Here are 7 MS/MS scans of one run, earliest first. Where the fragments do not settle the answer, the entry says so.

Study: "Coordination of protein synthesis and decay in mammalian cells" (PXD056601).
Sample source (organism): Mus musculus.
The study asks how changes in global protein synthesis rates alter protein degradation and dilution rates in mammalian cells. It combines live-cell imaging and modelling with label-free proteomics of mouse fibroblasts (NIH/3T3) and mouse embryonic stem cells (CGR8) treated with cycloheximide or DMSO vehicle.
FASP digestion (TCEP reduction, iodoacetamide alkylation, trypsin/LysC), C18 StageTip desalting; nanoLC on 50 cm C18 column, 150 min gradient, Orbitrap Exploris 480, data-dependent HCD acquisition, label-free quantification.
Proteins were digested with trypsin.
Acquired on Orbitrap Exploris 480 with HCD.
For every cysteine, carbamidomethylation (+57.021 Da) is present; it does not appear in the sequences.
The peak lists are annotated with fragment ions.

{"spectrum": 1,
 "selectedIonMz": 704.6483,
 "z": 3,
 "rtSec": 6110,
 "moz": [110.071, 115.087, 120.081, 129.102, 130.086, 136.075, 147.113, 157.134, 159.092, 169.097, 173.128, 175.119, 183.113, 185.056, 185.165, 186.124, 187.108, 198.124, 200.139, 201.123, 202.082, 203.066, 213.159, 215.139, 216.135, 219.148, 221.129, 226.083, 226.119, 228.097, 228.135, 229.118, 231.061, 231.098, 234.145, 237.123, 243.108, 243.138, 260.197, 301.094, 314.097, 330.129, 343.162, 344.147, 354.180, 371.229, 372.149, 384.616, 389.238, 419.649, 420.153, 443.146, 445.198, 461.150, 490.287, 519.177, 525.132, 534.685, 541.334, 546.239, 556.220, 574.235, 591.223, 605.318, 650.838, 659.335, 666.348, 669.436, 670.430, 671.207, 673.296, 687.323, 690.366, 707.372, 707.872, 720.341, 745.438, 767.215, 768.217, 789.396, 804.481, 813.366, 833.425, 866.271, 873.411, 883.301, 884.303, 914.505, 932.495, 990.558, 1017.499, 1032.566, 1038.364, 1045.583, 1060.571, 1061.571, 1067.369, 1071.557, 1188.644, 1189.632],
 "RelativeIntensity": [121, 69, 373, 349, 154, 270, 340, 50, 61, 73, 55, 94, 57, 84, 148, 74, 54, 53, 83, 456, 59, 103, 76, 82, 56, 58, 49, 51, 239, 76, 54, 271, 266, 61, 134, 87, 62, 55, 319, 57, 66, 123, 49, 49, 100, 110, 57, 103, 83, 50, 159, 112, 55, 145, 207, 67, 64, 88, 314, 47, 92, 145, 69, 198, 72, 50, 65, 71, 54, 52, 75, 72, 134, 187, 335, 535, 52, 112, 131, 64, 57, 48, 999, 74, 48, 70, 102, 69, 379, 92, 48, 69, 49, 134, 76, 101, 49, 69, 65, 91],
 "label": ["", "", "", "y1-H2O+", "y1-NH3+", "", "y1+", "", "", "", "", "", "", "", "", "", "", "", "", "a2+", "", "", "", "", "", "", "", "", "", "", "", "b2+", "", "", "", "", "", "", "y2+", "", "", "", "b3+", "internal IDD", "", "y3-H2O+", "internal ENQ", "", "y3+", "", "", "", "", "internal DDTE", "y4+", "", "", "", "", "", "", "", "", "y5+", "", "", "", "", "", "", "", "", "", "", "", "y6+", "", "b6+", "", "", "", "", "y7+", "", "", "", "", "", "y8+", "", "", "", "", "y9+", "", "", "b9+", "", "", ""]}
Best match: VENQENVSNLVIDDTELK with an iron(III) ion in place of three protons (+52.911 Da); the site is not settled
ID confidence: 0.90

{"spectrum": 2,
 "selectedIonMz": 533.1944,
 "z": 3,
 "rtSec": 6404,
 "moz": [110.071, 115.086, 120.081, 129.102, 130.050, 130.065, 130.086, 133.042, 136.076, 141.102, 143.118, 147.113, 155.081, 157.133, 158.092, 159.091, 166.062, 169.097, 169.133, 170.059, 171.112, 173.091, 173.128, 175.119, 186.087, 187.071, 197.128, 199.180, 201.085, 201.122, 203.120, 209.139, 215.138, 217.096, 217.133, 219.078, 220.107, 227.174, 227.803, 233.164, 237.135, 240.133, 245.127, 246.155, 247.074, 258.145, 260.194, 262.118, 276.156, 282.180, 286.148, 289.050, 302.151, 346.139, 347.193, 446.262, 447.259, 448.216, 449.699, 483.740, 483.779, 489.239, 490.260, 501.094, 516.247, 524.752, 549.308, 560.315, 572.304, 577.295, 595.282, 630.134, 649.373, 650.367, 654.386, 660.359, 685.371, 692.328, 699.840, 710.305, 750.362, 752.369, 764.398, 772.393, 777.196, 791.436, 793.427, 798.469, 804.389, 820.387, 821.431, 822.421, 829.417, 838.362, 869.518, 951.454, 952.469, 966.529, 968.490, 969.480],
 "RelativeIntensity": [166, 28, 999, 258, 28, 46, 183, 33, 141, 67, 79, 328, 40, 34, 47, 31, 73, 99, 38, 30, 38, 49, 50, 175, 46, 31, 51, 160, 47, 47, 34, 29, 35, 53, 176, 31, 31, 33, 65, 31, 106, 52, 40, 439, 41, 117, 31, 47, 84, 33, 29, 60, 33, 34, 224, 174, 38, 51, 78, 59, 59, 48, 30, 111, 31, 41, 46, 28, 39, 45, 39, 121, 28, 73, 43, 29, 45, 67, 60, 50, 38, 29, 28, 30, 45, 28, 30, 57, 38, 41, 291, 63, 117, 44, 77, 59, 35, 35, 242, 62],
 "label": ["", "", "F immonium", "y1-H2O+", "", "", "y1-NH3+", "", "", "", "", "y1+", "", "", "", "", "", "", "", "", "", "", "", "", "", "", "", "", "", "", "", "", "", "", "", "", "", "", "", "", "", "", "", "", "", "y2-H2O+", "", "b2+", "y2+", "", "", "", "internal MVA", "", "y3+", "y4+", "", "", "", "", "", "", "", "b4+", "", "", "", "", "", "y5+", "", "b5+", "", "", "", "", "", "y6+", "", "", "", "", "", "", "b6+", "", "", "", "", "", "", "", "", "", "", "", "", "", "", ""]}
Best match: FNADEFEDMVAEK + an iron(III) ion in place of three protons (+52.911 Da) (site open)
ID confidence: 0.90

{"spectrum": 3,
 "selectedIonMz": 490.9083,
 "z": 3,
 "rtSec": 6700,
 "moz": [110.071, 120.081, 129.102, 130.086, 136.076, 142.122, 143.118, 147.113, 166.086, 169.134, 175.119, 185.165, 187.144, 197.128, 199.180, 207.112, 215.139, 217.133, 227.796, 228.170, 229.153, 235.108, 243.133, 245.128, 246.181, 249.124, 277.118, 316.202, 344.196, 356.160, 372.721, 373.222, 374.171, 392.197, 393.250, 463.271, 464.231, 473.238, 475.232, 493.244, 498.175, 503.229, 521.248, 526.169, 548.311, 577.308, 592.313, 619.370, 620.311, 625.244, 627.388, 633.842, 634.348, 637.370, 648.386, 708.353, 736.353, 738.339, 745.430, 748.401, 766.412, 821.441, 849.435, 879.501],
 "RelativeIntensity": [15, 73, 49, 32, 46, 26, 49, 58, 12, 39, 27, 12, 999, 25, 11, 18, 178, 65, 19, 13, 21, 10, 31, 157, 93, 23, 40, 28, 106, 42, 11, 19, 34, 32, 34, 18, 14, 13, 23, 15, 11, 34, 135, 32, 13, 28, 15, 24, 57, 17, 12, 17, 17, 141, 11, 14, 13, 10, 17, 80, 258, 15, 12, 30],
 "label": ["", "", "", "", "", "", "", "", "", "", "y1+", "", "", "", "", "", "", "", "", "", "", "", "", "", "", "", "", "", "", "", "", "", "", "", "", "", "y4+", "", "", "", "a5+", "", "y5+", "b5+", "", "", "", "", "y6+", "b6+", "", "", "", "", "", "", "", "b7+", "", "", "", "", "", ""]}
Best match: SDIGEVILVGGMTR with an aluminium ion in place of three protons (+23.958 Da) (unlocalised)
ID confidence: 0.40
Not ruled out: other - 0.60

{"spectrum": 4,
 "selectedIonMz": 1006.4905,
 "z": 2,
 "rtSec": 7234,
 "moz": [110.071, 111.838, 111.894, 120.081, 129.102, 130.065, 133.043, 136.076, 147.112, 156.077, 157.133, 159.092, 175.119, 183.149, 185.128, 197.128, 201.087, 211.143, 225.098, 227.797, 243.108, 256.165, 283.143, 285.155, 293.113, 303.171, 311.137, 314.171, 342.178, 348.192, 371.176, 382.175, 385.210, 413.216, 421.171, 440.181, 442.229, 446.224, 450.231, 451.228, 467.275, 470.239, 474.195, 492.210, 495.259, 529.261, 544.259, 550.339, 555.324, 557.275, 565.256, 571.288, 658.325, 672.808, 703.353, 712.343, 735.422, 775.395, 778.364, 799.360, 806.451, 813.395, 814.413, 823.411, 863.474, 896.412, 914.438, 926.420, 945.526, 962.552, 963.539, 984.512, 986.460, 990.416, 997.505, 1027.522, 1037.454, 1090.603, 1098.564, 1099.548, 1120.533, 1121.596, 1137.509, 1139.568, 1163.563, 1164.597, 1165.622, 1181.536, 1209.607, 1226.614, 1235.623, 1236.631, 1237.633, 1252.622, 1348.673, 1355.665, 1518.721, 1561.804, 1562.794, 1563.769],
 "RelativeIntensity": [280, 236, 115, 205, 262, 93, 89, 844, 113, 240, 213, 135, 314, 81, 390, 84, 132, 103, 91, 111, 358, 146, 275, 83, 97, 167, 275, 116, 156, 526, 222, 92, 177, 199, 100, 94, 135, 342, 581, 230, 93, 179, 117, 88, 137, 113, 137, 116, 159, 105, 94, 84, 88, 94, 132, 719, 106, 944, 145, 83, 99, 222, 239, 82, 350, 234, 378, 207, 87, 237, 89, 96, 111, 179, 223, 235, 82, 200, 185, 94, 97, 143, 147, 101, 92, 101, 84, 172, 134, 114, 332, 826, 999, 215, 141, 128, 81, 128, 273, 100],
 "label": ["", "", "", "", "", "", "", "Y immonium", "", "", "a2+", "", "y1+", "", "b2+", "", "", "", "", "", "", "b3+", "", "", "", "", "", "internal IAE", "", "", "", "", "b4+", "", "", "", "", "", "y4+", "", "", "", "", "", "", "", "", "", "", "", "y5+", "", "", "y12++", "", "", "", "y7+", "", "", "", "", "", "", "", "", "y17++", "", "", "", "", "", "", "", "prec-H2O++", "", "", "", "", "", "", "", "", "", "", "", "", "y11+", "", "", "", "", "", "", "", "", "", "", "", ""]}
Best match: AIAELGIYPAVDPLDSTSR with an aluminium ion in place of three protons (+23.958 Da) (unlocalised)
ID confidence: 0.90

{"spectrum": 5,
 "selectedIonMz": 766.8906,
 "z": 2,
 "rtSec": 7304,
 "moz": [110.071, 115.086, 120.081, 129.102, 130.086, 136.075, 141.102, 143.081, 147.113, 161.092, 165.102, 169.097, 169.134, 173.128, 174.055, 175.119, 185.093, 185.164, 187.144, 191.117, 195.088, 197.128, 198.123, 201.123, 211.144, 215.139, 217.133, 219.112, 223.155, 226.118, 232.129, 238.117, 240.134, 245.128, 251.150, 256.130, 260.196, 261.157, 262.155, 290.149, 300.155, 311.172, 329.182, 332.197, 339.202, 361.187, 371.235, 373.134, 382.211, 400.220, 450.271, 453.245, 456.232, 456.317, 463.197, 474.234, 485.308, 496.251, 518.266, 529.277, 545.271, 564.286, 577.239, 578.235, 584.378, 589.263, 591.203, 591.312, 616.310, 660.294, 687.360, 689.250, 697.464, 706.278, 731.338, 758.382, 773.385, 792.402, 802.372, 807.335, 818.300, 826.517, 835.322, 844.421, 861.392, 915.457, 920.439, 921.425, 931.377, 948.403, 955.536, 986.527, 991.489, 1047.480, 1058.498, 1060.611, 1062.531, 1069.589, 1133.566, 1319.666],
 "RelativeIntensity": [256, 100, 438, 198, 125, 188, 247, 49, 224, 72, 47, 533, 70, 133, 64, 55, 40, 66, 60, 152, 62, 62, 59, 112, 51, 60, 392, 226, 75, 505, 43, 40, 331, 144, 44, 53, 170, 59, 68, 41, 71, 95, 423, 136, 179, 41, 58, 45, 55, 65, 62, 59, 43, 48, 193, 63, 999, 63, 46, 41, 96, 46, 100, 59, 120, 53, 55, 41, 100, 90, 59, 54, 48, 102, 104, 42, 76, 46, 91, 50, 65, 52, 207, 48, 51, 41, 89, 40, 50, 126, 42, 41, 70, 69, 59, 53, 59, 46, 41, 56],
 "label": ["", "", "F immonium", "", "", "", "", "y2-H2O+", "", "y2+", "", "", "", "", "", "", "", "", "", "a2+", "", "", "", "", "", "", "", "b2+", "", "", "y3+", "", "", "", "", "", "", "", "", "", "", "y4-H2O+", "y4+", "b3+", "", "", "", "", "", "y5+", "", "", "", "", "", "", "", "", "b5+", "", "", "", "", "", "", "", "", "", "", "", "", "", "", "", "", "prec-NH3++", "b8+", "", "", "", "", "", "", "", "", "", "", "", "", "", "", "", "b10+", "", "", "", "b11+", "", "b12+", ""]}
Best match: AFLADPSAFAAAAPAAA
ID confidence: 0.99
Mods: none; Theoretical neutral mass: 1531.7671 Da; Cleavage: one end was not made by the enzyme; Stretches of unproven order: A1-F2, A4-D5, P6-A8, F9-A10

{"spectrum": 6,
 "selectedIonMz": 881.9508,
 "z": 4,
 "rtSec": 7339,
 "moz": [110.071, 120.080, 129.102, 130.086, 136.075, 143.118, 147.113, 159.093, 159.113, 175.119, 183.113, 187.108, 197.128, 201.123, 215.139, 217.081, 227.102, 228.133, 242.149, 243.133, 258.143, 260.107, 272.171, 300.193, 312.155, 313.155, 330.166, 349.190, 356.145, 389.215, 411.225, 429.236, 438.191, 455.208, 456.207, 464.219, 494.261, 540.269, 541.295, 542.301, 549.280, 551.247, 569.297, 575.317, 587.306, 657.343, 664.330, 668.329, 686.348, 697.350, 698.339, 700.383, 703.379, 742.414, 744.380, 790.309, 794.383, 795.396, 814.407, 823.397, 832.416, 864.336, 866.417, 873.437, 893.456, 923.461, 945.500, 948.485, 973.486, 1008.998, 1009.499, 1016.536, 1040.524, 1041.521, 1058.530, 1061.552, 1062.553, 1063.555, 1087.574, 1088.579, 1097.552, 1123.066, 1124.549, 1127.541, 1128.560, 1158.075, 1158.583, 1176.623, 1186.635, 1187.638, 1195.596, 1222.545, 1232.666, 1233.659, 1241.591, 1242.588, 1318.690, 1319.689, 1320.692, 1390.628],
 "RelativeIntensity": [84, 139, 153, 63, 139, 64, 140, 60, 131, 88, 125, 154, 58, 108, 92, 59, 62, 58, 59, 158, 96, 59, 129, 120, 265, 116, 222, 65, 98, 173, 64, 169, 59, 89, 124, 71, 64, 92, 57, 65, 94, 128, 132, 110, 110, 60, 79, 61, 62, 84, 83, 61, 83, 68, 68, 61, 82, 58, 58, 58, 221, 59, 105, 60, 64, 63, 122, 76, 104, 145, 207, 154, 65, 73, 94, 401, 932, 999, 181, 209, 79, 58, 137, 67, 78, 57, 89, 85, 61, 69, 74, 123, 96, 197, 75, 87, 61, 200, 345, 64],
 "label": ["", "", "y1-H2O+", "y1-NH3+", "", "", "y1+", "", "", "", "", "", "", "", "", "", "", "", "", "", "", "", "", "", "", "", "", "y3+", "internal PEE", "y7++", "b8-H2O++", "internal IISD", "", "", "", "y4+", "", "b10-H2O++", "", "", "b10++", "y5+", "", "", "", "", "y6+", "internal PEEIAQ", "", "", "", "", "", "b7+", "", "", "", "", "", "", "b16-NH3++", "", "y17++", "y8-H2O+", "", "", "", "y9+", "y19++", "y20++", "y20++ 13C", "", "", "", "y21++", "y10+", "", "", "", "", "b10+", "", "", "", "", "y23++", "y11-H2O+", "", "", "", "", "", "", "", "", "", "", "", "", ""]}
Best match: QSKPVTTPEEIAQVATISAN[-17.0265]GDKDIGNIISDAMK
ID confidence: 0.35
Not ruled out: other - 0.65

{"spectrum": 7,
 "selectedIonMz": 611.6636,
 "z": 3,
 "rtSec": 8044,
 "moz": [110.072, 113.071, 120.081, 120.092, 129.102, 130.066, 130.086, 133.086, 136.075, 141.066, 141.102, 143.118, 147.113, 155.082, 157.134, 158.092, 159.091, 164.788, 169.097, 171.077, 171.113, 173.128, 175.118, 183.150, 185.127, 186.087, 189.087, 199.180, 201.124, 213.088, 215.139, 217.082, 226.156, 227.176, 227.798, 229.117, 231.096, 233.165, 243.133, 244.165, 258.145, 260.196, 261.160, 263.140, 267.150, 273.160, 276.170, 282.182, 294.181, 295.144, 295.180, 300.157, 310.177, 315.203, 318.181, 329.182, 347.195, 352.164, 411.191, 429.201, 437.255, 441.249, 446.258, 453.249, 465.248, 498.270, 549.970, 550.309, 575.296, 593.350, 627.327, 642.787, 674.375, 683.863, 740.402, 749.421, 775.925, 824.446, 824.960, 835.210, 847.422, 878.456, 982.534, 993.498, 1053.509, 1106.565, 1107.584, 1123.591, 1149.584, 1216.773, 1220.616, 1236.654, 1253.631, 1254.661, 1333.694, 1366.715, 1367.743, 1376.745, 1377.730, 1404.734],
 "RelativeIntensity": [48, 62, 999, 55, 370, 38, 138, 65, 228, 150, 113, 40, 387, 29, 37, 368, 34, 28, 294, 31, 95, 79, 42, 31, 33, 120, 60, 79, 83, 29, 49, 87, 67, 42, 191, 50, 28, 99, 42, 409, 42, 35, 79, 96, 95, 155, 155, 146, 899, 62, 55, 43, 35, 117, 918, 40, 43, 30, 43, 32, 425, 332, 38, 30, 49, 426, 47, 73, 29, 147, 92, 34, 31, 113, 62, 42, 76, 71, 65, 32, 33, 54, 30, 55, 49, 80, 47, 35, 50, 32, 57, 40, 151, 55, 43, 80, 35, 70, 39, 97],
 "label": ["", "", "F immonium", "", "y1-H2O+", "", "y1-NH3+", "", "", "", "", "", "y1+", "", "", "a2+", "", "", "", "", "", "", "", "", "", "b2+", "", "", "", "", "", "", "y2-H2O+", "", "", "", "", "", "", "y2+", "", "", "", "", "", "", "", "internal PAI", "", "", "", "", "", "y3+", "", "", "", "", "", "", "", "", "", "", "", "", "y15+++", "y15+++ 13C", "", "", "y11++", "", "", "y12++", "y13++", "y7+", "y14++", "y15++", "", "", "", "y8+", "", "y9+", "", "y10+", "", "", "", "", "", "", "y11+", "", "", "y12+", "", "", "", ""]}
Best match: NAPAIIFIDELDAIAPK and a sodium ion in place of a proton (+21.982 Da), position not fixed by the fragments
ID confidence: 0.90